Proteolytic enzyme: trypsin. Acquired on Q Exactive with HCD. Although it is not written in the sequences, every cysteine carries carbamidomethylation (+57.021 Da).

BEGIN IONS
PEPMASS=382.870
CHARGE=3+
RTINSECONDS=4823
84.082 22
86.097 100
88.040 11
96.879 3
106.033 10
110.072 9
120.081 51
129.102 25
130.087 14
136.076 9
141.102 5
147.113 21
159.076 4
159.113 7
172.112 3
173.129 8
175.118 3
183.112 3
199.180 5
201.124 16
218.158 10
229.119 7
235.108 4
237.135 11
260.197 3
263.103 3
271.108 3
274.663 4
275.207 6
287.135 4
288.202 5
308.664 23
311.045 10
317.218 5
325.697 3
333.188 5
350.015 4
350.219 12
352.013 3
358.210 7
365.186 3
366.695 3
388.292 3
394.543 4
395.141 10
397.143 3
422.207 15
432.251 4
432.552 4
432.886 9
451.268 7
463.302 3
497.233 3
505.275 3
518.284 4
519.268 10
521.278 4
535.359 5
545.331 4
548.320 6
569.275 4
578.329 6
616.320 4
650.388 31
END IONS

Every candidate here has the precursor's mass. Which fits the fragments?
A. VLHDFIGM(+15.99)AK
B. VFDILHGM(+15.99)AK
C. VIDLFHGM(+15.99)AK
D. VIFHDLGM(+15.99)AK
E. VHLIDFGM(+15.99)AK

VHLIDFGM(+15.99)AK, choice E.

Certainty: 99%
Labelled peaks:
* 86.097 = imm(L/I)
* 120.081 = imm(F)
* 129.102 = y1-H2O
* 84.082 = imm(K-NH3)
* 147.113 = y1
* 201.124 = y2-NH3
* 422.207 = y4
* 130.087 = y1-NH3
* 350.219 = b3
* 237.135 = b2
* 88.040 = imm(D)
* 110.072 = imm(H)
* 229.119 = int. ID
* 358.210 = y4-CH4SO
* 578.329 = b5
* 569.275 = y5
* 235.108 = int. DF-CO
* 263.103 = int. DF
* 463.302 = b4
* 365.186 = y3
* 505.275 = y5-CH4SO